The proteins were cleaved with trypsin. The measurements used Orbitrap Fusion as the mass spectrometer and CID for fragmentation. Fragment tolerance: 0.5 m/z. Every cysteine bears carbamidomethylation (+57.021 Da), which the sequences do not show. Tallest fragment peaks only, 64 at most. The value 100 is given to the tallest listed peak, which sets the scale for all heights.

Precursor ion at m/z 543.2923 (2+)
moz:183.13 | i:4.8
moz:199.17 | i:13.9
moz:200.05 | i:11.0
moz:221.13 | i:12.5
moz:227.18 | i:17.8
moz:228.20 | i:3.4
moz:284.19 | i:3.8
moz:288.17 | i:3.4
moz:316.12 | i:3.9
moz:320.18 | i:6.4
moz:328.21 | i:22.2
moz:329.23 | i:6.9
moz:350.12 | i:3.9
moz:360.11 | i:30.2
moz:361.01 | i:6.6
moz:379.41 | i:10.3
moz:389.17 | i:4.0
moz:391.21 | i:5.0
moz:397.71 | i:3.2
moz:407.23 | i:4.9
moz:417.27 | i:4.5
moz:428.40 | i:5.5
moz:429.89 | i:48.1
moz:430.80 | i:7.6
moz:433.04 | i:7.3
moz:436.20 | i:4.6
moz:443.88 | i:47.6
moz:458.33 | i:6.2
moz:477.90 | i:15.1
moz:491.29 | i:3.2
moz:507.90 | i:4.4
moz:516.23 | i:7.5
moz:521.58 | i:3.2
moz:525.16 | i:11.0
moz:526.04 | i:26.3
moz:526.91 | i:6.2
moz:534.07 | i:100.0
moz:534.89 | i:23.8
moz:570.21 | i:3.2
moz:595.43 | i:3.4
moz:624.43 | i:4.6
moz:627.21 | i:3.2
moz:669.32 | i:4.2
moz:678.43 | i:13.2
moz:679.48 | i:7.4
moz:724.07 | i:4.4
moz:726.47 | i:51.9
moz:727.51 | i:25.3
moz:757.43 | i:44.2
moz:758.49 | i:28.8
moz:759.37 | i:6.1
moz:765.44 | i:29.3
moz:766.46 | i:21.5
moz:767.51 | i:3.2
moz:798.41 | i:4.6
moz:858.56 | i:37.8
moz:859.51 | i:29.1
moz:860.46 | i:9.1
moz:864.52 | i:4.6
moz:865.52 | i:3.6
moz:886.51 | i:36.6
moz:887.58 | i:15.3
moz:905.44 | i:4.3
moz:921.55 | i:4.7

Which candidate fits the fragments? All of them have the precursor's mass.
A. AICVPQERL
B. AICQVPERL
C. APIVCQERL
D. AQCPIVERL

AQCPIVERL, listed as D.

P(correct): 0.99
Peak identities: precursor-H2O²⁺ = 534.07; y6 = 726.47; y7²⁺ = 443.88; y7 = 886.51; b3 = 360.11; y6 13C = 727.51; y7 13C = 887.58; b8²⁺ = 477.90; y4 = 516.23; b3 13C = 361.01; b2-NH3 = 183.13; b7 = 798.41; y3 = 417.27; b6 = 669.32; y2 = 288.17; b5 = 570.21